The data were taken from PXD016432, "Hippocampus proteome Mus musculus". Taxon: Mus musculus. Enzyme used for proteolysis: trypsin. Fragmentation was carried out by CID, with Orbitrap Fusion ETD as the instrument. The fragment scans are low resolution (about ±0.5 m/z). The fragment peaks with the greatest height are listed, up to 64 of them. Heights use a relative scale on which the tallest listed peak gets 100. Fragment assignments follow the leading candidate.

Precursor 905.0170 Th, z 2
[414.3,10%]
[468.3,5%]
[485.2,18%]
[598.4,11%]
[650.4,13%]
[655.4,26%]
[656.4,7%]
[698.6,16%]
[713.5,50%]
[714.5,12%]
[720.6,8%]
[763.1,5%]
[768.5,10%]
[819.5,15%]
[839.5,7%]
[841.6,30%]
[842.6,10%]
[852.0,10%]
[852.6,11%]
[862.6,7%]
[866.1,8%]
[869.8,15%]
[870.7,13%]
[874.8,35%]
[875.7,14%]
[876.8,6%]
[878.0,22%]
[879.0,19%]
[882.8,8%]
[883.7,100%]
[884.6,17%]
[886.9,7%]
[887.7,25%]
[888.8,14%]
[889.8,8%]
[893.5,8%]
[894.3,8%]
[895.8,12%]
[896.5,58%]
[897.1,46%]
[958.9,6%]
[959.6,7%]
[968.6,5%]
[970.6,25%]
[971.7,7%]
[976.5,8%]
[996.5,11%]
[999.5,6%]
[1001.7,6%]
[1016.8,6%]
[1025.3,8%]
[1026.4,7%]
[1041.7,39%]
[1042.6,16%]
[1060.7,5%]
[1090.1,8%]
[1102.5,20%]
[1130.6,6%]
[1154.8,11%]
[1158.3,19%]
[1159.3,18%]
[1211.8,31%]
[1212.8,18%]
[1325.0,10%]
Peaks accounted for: {"713.5": "y6+", "841.6": "y7+", "970.6": "y8+", "1041.7": "y9+", "1154.8": "y10+", "1211.8": "y11+", "1325.0": "y12+", "698.6": "y13++", "763.1": "y14++", "819.5": "y15++", "414.3": "b3+", "485.2": "b4+", "598.4": "b5+", "655.4": "b6+", "768.5": "b7+", "839.5": "b8+", "968.6": "b9+", "468.3": "b4-NH3+", "896.5": "parent-H2O++", "656.4": "b6+ iso1", "714.5": "y6+ iso1", "842.6": "y7+ iso1", "971.7": "y8+ iso1", "1042.6": "y9+ iso1", "1212.8": "y11+ iso1"}
Matches:
1. (carb)-QLEALGLAEKPQLVTR [very likely]
Monoisotopic mass: 1808.0156 Da; Mass error: +2.1 ppm; Backbone bonds with an ion: 10 of 15; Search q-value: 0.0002; From protein: Synaptojanin-1 (Synj1, Q8CHC4); Observed mass: 1808.019 Da; Residues the ladder does not order: P11-R16